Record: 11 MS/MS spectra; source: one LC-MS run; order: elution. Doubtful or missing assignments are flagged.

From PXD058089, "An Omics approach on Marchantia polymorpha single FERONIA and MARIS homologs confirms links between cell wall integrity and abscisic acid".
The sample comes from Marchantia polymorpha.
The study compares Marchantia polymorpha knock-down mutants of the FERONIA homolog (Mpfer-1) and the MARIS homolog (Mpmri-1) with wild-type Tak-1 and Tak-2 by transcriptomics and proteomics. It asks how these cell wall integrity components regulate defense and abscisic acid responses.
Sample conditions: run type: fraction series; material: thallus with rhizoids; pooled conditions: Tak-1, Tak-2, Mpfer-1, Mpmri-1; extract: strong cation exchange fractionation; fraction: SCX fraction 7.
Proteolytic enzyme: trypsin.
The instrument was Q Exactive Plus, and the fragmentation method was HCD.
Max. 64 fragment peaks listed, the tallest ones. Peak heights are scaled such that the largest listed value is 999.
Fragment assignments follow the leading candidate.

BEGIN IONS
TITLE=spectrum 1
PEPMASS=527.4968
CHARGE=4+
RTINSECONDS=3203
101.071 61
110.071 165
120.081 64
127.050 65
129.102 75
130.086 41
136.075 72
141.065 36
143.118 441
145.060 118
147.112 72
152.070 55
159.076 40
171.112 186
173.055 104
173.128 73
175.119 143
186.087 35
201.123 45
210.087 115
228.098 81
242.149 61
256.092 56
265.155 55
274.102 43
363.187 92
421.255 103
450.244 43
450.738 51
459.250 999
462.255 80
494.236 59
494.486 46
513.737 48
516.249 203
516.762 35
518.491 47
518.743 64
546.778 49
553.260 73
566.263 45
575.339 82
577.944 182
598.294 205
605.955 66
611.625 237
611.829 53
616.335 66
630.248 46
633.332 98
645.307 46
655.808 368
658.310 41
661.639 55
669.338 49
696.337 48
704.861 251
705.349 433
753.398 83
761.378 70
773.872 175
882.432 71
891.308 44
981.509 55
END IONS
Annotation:
* 175.119 = y1
* 421.255 = y3
* 633.332 = y5
* 459.250 = y7(2+)
* 516.762 = y8(2+)
* 598.294 = y9(2+)
* 655.808 = y10(2+)
* 773.872 = y12(2+)
* 516.249 = y12(3+)
* 577.944 = y14(3+)
* 611.625 = y15(3+)
* 645.307 = y16(3+)
* 173.055 = b2
* 274.102 = b3
* 450.244 = y7-H2O(2+)
* 450.738 = y7-NH3(2+)
* 696.337 = y11-H2O(2+)
* 256.092 = b3-H2O
* 145.060 = a2
* 141.065 = internal GT-H2O
* 159.076 = internal GT
* 186.087 = internal GQ
* 101.071 = immonium Q
* 110.071 = immonium H
* 120.081 = immonium F
* 136.075 = immonium Y
Peptide matches:
  DGTTGQHVDYDQRPDVFR selected as M+1 | 99%

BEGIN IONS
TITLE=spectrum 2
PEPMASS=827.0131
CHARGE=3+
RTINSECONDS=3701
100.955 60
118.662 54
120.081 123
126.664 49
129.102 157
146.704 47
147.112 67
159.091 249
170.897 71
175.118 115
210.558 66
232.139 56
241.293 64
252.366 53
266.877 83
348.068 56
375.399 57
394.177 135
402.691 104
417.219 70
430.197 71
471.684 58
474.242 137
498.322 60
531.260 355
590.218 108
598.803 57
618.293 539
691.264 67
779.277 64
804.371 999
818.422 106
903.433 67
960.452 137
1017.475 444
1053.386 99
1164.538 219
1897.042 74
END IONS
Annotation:
* 175.118 = y1
* 232.139 = y2
* 417.219 = y5
* 474.242 = y6
* 531.260 = y7
* 618.293 = y8
* 804.371 = y9
* 402.691 = y9(2+)
* 903.433 = y10
* 960.452 = y11
* 1017.475 = y12
* 1164.538 = y13
* 430.197 = b4
* 590.218 = b5
* 691.264 = b6
* 1053.386 = b9
* 394.177 = y9-NH3(2+)
* 779.277 = b14-H2O(2+)
* 120.081 = immonium F
* 159.091 = immonium W
Peptide matches:
  KDDAC[Carbamidomethyl]TSM[Oxidation]QC[Carbamidomethyl]TFGGVWSGGGGAGR selected as M+1 | 99%

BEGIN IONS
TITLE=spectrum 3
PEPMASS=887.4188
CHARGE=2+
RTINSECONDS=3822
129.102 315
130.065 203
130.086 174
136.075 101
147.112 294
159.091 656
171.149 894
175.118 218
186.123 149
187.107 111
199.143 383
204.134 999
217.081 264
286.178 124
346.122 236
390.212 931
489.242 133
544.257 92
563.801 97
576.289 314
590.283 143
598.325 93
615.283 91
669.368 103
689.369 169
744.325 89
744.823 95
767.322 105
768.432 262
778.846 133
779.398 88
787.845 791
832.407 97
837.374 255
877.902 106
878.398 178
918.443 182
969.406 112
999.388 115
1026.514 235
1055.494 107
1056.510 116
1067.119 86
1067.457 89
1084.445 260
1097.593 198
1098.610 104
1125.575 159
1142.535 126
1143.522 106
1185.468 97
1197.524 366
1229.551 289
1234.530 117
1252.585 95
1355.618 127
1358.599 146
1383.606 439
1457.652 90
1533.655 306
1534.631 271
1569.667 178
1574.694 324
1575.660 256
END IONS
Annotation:
* 147.112 = y1
* 204.134 = y2
* 390.212 = y3
* 576.289 = y4
* 689.369 = y5
* 918.443 = y7
* 1055.494 = y8
* 1142.535 = y9
* 1229.551 = y10
* 615.283 = y10(2+)
* 1358.599 = y11
* 744.325 = y12(2+)
* 1574.694 = y13
* 787.845 = y13(2+)
* 837.374 = y14(2+)
* 199.143 = b2
* 286.178 = b3
* 544.257 = b5
* 969.406 = b9
* 1084.445 = b10
* 1197.524 = b11
* 1383.606 = b12
* 1569.667 = b13
* 129.102 = y1-H2O
* 130.086 = y1-NH3
* 186.123 = y2-H2O
* 187.107 = y2-NH3
* 778.846 = y13-H2O(2+)
* 171.149 = a2
* 1355.618 = a12
* 877.902 = precursor-H2O(2+)
* 878.398 = precursor-NH3(2+)
* 217.081 = internal SE
* 346.122 = internal SEE
* 159.091 = immonium W
* 744.823 = y12(2+) 13C
Peptide matches:
  VVSEESSHNDLWWGK selected as M+1 | 99%

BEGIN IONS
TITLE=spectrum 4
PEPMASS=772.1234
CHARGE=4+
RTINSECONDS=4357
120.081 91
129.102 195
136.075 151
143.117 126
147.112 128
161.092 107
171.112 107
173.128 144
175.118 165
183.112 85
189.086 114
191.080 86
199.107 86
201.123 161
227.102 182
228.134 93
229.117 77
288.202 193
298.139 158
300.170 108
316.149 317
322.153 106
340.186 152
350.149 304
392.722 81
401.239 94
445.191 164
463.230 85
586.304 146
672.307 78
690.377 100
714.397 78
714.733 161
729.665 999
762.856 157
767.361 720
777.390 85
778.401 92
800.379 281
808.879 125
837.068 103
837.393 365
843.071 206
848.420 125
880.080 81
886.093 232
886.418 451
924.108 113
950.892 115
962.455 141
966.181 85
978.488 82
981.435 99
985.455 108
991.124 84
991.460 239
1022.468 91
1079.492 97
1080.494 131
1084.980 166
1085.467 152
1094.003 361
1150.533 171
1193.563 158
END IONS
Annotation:
* 175.118 = y1
* 288.202 = y2
* 392.722 = y6(2+)
* 808.879 = y13(2+)
* 981.435 = y16(2+)
* 1094.003 = y18(2+)
* 729.665 = y18(3+)
* 1150.533 = y19(2+)
* 767.361 = y19(3+)
* 800.379 = y20(3+)
* 843.071 = y21(3+)
* 886.093 = y22(3+)
* 991.124 = y25(3+)
* 201.123 = b2
* 316.149 = b3
* 1085.467 = y18-NH3(2+)
* 183.112 = b2-H2O
* 298.139 = b3-H2O
* 1084.980 = b19-NH3(2+)
* 173.128 = a2
* 228.134 = internal QV
* 229.117 = internal DL
* 445.191 = internal SDLE
* 991.460 = y25(3+) 13C
Peptide matches:
  ISDLEQVLPQTEDEDESRTDRPNEIR selected as M+1 | 98%

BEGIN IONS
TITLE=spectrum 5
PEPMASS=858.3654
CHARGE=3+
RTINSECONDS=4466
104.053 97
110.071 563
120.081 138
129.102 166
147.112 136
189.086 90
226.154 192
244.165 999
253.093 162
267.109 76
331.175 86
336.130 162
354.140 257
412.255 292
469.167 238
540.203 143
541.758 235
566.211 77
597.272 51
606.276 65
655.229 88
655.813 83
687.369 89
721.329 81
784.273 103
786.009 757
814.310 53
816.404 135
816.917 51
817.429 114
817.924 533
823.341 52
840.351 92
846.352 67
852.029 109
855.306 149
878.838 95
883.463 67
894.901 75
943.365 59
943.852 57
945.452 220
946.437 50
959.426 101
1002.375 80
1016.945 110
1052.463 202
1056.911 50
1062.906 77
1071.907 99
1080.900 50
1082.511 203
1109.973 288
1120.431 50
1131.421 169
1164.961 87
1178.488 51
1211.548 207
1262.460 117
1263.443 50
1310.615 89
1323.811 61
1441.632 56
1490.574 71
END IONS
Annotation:
* 147.112 = y1
* 244.165 = y2
* 412.255 = y4
* 687.369 = y7
* 816.404 = y8
* 945.452 = y9
* 1082.511 = y10
* 541.758 = y10(2+)
* 1211.548 = y11
* 606.276 = y11(2+)
* 1310.615 = y12
* 655.813 = y12(2+)
* 721.329 = y13(2+)
* 894.901 = y16(2+)
* 959.426 = y17(2+)
* 1016.945 = y18(2+)
* 1052.463 = y19(2+)
* 1109.973 = y20(2+)
* 1178.488 = y21(2+)
* 786.009 = y21(3+)
* 354.140 = b3
* 469.167 = b4
* 540.203 = b5
* 655.229 = b6
* 784.273 = b7
* 855.306 = b8
* 1002.375 = b9
* 1131.421 = b10
* 566.211 = b10(2+)
* 1262.460 = b11
* 1490.574 = b13
* 814.310 = b14(2+)
* 878.838 = b15(2+)
* 943.365 = b16(2+)
* 1164.961 = b21(2+)
* 129.102 = y1-H2O
* 226.154 = y2-H2O
* 597.272 = y11-H2O(2+)
* 336.130 = b3-H2O
* 1071.907 = b19-H2O(2+)
* 1120.431 = b20-H2O(2+)
* 189.086 = a2
* 852.029 = precursor-H2O(3+)
* 253.093 = internal HD
* 267.109 = internal EH
* 104.053 = immonium M
* 110.071 = immonium H
* 120.081 = immonium F
Peptide matches:
  SEHDADEAFEMVEHEESSTPAPK selected as M+1 | 99%

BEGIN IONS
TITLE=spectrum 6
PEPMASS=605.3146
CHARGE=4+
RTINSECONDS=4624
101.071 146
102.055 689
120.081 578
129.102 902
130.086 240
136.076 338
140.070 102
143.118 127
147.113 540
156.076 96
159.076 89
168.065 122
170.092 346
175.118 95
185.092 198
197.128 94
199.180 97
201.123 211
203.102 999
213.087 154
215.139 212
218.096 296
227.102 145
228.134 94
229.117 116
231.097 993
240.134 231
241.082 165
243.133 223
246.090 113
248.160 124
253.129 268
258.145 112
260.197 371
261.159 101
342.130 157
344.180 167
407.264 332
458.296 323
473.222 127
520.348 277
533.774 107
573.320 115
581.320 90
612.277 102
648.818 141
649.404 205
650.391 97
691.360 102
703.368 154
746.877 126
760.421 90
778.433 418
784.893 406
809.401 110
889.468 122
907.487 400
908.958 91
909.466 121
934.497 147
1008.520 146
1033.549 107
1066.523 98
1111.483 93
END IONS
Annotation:
* 147.113 = y1
* 260.197 = y2
* 407.264 = y3
* 520.348 = y4
* 778.433 = y6
* 1008.520 = y8
* 908.958 = y15(2+)
* 231.097 = b2
* 344.180 = b3
* 473.222 = b4
* 648.818 = b11(2+)
* 129.102 = y1-H2O
* 130.086 = y1-NH3
* 760.421 = y6-H2O
* 889.468 = y7-H2O
* 213.087 = b2-H2O
* 809.401 = b7-H2O
* 746.877 = b13-H2O(2+)
* 203.102 = a2
* 197.128 = internal LT-H2O
* 201.123 = internal DL-CO
* 215.139 = internal LT
* 227.102 = internal PE
* 229.117 = internal DL
* 240.134 = internal EK-H2O
* 243.133 = internal EL
* 258.145 = internal EK
* 261.159 = internal LF
* 342.130 = internal PED
* 102.055 = immonium E
* 120.081 = immonium F
* 909.466 = y15(2+) 13C
Peptide matches:
  TELEKPEKPEDLTEEELFLK selected as M+1 | 99%

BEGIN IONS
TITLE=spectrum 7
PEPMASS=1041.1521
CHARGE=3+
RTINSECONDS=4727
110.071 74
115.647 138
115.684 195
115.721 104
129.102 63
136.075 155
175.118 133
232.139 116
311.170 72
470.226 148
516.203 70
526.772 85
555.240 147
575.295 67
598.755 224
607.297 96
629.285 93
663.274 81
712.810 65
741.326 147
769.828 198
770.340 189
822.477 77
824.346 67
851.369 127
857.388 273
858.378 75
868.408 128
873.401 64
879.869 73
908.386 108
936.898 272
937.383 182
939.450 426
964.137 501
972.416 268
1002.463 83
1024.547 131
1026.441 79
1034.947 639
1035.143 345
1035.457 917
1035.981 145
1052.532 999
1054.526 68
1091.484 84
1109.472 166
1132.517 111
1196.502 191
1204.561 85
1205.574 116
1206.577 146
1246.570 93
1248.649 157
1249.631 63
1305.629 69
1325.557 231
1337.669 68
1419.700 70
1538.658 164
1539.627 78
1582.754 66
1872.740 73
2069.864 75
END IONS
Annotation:
* 175.118 = y1
* 232.139 = y2
* 607.297 = y5
* 857.388 = y7
* 972.416 = y8
* 1109.472 = y9
* 555.240 = y9(2+)
* 1196.502 = y10
* 598.755 = y10(2+)
* 1325.557 = y11
* 663.274 = y11(2+)
* 712.810 = y12(2+)
* 741.326 = y13(2+)
* 1538.658 = y14
* 769.828 = y14(2+)
* 851.369 = y15(2+)
* 879.869 = y16(2+)
* 908.386 = y17(2+)
* 936.898 = y18(2+)
* 1034.947 = y20(2+)
* 1091.484 = y21(2+)
* 1246.570 = y25(2+)
* 516.203 = b4
* 629.285 = b5
* 868.408 = b8
* 939.450 = b9
* 470.226 = b9(2+)
* 1052.532 = b10
* 526.772 = b10(2+)
* 575.295 = b11(2+)
* 1248.649 = b12
* 1419.700 = b15
* 1582.754 = b16
* 1132.517 = b23(2+)
* 1026.441 = y20-NH3(2+)
* 1035.143 = precursor-NH3(3+)
* 311.170 = internal PAAA
* 110.071 = immonium H
* 136.075 = immonium Y
* 1035.457 = y20(2+) 13C
Peptide matches:
  DDERLPAAALPVGGGYGGVESHDSYNNFGR selected as M+1 | 99%

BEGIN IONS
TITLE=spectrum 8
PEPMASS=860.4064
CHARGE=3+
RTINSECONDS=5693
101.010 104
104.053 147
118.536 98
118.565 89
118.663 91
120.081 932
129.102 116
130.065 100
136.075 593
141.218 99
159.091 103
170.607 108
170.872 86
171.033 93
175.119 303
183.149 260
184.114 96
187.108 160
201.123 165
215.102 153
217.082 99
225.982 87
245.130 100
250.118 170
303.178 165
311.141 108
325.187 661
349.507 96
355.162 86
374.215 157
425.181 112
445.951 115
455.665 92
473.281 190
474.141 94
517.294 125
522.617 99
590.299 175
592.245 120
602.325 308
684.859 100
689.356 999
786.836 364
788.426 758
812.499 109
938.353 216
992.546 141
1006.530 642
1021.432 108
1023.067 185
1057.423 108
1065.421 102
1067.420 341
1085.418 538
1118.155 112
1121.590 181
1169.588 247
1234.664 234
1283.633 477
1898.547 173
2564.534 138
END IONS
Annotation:
* 175.119 = y1
* 303.178 = y2
* 374.215 = y3
* 473.281 = y4
* 602.325 = y5
* 689.356 = y6
* 788.426 = y7
* 1006.530 = y9
* 1169.588 = y10
* 1283.633 = y11
* 938.353 = b9
* 1085.418 = b10
* 1021.432 = b10-CH4SO
* 1067.420 = b10-H2O
* 187.108 = internal VS
* 217.082 = internal SE
* 245.130 = internal FP
* 311.141 = internal YF
* 325.187 = internal PIN
* 425.181 = internal NYF
* 104.053 = immonium M
* 120.081 = immonium F
* 136.075 = immonium Y
Peptide matches:
  TEGLM[Oxidation]SGDMFPINYFAVSEVAQR selected as M+1 | 65%
  TEGLMSGDM[Oxidation]FPINYFAVSEVAQR selected as M+1 | 30%
The peaks do not settle the modification site.

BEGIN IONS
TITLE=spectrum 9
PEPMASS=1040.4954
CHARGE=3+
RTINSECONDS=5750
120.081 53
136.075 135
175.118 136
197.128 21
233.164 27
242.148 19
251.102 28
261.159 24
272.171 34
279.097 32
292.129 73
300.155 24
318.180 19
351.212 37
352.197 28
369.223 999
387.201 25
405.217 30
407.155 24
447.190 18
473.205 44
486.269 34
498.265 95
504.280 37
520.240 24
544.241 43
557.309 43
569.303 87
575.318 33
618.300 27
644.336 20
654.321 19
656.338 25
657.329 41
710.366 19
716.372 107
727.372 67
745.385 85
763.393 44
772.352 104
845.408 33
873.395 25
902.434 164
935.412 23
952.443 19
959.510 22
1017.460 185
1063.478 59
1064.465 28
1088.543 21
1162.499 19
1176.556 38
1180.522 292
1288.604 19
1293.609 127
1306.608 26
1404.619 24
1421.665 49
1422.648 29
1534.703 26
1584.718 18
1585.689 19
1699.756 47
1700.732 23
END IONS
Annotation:
* 175.118 = y1
* 272.171 = y2
* 369.223 = y3
* 498.265 = y4
* 569.303 = y5
* 716.372 = y6
* 845.408 = y7
* 902.434 = y8
* 1017.460 = y9
* 1180.522 = y10
* 1293.609 = y11
* 1421.665 = y12
* 1584.718 = y13
* 1699.756 = y14
* 261.159 = b2
* 318.180 = b3
* 504.280 = b5
* 575.318 = b6
* 763.393 = b8
* 959.510 = b10
* 351.212 = y3-H2O
* 352.197 = y3-NH3
* 387.201 = b4-H2O
* 486.269 = b5-H2O
* 557.309 = b6-H2O
* 644.336 = b7-H2O
* 745.385 = b8-H2O
* 233.164 = a2
* 197.128 = internal PV
* 242.148 = internal QL
* 251.102 = internal DY-CO
* 279.097 = internal DY
* 292.129 = internal YQ
* 300.155 = internal ALD
* 407.155 = internal DYQ
* 447.190 = internal VEM[Oxidation]A
* 473.205 = internal PVEM[Oxidation]
* 520.240 = internal LDYQ
* 544.241 = internal PVEM[Oxidation]A
* 657.329 = internal PVEM[Oxidation]AL
* 120.081 = immonium F
* 136.075 = immonium Y
Peptide matches:
  LFGSVASTPVEM[Oxidation]ALDYQLYDGEFAEPPR selected as M+1 | 99%

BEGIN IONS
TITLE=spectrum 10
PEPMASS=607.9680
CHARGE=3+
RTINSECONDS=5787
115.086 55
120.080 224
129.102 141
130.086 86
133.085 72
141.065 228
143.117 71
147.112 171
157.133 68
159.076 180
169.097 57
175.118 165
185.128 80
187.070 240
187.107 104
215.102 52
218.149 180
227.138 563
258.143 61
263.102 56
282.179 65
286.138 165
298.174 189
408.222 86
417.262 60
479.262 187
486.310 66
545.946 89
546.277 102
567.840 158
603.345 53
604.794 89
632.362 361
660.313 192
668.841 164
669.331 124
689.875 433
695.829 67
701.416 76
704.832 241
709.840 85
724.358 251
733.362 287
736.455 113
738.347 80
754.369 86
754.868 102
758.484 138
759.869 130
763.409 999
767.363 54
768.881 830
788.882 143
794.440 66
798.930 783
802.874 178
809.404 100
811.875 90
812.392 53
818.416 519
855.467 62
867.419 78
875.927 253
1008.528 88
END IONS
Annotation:
* 147.112 = y1
* 218.149 = y2
* 668.841 = y12(2+)
* 733.362 = y13(2+)
* 768.881 = y14(2+)
* 818.416 = y15(2+)
* 545.946 = y15(3+)
* 875.927 = y16(2+)
* 187.070 = b2
* 286.138 = b3
* 129.102 = y1-H2O
* 130.086 = y1-NH3
* 724.358 = y13-H2O(2+)
* 759.869 = y14-H2O(2+)
* 809.404 = y15-H2O(2+)
* 867.419 = y16-NH3(2+)
* 159.076 = a2
* 258.143 = a3
* 546.277 = y15(3+) 13C
Peptide matches:
  ADVAEVAIQALLNEEAK with a calcium ion in place of two protons (+37.947 Da) (unlocalised) | 40%

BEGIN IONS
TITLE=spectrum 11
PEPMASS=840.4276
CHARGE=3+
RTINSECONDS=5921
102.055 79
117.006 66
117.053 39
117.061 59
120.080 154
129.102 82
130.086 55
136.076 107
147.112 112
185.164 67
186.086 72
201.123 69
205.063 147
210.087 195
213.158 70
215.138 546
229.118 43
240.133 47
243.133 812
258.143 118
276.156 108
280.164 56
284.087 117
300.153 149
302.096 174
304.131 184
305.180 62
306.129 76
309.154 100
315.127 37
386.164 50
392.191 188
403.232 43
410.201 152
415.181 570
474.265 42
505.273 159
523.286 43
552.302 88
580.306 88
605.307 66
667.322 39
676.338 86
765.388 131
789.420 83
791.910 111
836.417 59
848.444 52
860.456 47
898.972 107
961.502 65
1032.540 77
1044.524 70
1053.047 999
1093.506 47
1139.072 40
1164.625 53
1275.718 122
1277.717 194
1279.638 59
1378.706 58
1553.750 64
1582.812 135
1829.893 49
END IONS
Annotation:
* 147.112 = y1
* 305.180 = y3
* 523.286 = y5
* 765.388 = y8
* 836.417 = y9
* 1093.506 = y11
* 213.158 = b2
* 505.273 = b4
* 848.444 = b7
* 129.102 = y1-H2O
* 130.086 = y1-NH3
* 410.201 = y9-NH3(2+)
* 961.502 = b8-H2O
* 185.164 = a2
* 102.055 = immonium E
* 120.080 = immonium F
* 136.076 = immonium Y
Peptide matches:
  VLYEVFPMSFLVEQAGGQAFTGK selected as M+1 | 90%